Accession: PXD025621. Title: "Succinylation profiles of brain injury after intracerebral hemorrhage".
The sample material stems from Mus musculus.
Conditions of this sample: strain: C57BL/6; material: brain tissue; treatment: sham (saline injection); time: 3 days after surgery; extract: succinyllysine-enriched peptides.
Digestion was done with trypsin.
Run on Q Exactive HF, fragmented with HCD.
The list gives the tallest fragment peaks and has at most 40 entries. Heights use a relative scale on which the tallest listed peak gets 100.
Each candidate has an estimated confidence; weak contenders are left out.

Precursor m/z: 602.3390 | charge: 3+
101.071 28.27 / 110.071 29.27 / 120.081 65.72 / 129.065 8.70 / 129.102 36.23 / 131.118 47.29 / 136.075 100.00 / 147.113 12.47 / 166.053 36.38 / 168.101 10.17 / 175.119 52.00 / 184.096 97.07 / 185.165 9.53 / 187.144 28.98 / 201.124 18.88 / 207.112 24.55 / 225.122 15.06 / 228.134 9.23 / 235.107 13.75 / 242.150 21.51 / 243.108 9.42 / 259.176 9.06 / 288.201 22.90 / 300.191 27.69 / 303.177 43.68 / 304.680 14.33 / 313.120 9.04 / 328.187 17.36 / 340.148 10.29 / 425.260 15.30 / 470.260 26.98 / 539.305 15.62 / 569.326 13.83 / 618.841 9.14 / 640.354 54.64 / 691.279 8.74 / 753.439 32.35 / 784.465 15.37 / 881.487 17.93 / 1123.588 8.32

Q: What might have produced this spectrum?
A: LQK[+100.0160]VLNQQLTNHIR
Confidence in the match: 90%

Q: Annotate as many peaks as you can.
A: 640.354 = y5; 175.119 = y1; 753.439 = y6; 110.071 = immonium H; 101.071 = immonium Q; 470.260 = b3; 288.201 = y2; 242.150 = b2; 881.487 = y7; 539.305 = y4; 425.260 = y3; 225.122 = b2-17; 569.326 = b4; 618.841 = y10^2+; 1123.588 = y9

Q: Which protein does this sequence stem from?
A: Dynamin-1 (Dnm1, P39053), residues 277 to 290 (not unique: other genes encoding it, 1).

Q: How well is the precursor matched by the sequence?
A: With a calculated m/z of 602.3391, the error comes to -0.2 ppm.

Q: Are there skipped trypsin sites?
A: None.